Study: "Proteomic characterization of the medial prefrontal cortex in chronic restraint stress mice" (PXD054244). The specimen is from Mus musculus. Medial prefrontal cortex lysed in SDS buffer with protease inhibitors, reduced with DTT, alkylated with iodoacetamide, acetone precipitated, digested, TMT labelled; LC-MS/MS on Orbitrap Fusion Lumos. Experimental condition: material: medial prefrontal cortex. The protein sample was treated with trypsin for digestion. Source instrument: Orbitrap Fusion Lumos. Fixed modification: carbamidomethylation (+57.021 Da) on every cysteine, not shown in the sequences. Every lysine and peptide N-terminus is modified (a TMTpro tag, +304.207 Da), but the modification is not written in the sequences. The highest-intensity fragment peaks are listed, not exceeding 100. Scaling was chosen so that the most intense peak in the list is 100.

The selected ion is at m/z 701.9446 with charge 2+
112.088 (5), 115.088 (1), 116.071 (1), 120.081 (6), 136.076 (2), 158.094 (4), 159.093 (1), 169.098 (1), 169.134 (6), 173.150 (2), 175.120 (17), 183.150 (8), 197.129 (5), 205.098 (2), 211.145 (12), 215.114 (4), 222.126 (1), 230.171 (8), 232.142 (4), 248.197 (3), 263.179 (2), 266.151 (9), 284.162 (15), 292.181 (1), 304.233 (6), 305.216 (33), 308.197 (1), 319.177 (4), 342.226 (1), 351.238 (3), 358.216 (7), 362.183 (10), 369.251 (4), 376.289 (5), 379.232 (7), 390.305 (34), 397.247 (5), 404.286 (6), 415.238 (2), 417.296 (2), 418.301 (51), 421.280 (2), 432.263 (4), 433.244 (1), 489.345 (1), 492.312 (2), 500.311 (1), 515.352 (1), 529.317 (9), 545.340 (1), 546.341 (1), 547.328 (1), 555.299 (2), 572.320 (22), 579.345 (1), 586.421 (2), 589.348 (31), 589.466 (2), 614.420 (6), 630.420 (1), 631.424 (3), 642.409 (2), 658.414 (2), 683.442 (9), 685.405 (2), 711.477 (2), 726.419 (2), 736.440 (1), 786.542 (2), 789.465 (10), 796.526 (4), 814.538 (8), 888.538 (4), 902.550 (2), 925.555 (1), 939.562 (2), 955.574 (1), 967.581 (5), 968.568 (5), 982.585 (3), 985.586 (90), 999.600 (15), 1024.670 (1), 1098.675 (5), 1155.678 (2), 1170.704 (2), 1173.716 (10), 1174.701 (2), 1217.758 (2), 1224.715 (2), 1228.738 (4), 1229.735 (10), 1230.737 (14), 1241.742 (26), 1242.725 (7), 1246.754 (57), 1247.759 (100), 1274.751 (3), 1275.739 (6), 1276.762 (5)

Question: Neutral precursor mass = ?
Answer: With 1.00728 as the proton mass, (m/z − 1.00728) × 2 = 1401.875 Da.

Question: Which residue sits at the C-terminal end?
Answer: Arginine, R.

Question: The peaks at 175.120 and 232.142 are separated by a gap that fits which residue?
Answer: Subtraction gives 57.022, which matches the residue mass of glycine (G) (57.021).

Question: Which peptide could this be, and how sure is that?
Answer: LPVSIPLFGR 99%

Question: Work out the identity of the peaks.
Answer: 175.120 y1 | 232.142 y2 | 589.348 y5 | 789.465 y7 | 888.538 y8 | 985.586 y9 | 418.301 b1 | 515.352 b2 | 614.420 b3 | 814.538 b5 | 1024.670 b7 | 158.094 y1-NH3 | 215.114 y2-NH3 | 362.183 y3-NH3 | 572.320 y5-NH3 | 685.405 y6-NH3 | 967.581 y9-H2O | 968.568 y9-NH3 | 683.442 b4-H2O | 796.526 b5-H2O | 390.305 a1 | 586.421 a3 | 786.542 a5 | 169.134 internal PV-CO | 183.150 internal IP-CO | 197.129 internal PV | 205.098 internal FG | 211.145 internal IP | 266.151 internal PVS-H2O | 284.162 internal PVS | 358.216 internal PLF | 397.247 internal PVSI | 415.238 internal PLFG | 112.088 immonium R-NH3 | 120.081 immonium F | 305.216 tag ion

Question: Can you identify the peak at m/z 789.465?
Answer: Peak m/z 789.465 -> y7: the last 7 residues (SIPLFGR), charge 1+.

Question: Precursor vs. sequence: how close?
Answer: Theoretical m/z = 701.9407, thus error = +5.5 ppm.

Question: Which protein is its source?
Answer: Proline-rich protein 7 (Prr7, Q3V0I2), residues 256 to 265.

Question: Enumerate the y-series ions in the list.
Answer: y1, y2, y5, y7, y8 and y9.